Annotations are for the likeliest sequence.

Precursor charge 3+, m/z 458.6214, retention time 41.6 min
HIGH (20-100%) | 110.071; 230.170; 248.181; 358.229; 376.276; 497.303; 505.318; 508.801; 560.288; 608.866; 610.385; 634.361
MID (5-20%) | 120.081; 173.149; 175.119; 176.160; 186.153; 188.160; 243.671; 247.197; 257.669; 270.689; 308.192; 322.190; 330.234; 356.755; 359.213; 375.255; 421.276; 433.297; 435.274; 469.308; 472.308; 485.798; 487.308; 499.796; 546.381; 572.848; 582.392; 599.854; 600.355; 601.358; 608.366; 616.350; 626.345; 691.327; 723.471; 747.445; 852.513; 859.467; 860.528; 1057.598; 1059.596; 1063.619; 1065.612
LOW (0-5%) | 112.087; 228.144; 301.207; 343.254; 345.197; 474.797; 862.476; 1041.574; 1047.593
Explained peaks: 376.276 = y1, 505.318 = y2, 634.361 = y3, 747.445 = y4, 860.528 = y5, 358.229 = b1, 257.669 = b2(2+), 435.274 = b5(2+), 499.796 = b6(2+), 487.308 = y2-18, 616.350 = y3-18, 497.303 = b2-17, 610.385 = b3-17, 723.471 = b4-17, 852.513 = b5-17, 330.234 = a1, 112.087 = imm. R-17, 230.170 = whole tag
Call: [+229.1629]-QRLIEEK[+229.1629] - 0.75; or [+229.1629]-RQLLEEK[+229.1629] - 0.15
Precursor neutral mass: 1372.842 Da

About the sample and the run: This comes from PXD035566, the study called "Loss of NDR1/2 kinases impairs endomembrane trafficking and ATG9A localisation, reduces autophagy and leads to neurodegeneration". Source species: Mus musculus. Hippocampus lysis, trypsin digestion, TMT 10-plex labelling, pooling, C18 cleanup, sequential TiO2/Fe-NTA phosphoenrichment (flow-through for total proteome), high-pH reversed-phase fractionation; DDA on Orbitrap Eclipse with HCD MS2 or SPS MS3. Sample conditions: strain: C57BL/6J background; material: hippocampus; time: postnatal day 20; extract: total proteome (phospho-enrichment flow-through), high-pH reversed-phase fraction; tmt mix: 5 control and 5 Ndr1/2 double knockout hippocampi; fraction: high-pH fraction 4. The peptides result from digestion with trypsin. Tandem mass spectra were obtained on Orbitrap Eclipse by means of HCD fragmentation.